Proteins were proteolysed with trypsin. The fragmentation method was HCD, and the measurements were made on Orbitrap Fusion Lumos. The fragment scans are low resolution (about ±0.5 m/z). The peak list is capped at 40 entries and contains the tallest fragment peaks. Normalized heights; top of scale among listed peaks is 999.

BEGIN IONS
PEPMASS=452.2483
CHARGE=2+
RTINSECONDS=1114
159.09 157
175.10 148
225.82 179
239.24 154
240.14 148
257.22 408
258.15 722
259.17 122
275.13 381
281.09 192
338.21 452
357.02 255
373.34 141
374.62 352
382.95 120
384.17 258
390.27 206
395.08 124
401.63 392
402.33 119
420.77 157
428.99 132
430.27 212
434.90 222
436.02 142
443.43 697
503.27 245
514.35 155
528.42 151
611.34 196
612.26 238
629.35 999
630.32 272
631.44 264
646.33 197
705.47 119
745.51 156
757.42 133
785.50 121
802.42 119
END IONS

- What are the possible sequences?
  - TGNKLDQK (near certain)

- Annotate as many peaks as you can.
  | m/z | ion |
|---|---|
| 159.09 | b2 |
| 257.22 | y2-H2O |
| 258.15 | y2-NH3 or b5 2+ |
| 275.13 | y2 |
| 384.17 | b4-NH3 |
| 390.27 | y3 |
| 401.63 | y7 2+ |
| 443.43 | parent-H2O 2+ |
| 503.27 | y4 |
| 514.35 | b5 |
| 611.34 | b6-H2O |
| 612.26 | b6-NH3 |
| 629.35 | b6 |
| 630.32 | b6 iso1 |
| 631.44 | y5 |
| 745.51 | y6 |
| 757.42 | b7 |
| 785.50 | y7-NH3 |
| 802.42 | y7 |

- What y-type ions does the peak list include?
  y2, y3, y4, y5, y6 and y7.

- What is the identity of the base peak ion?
  Identity of m/z 629.35: b6 - the first 6 residues (TGNKLD), charge 1+.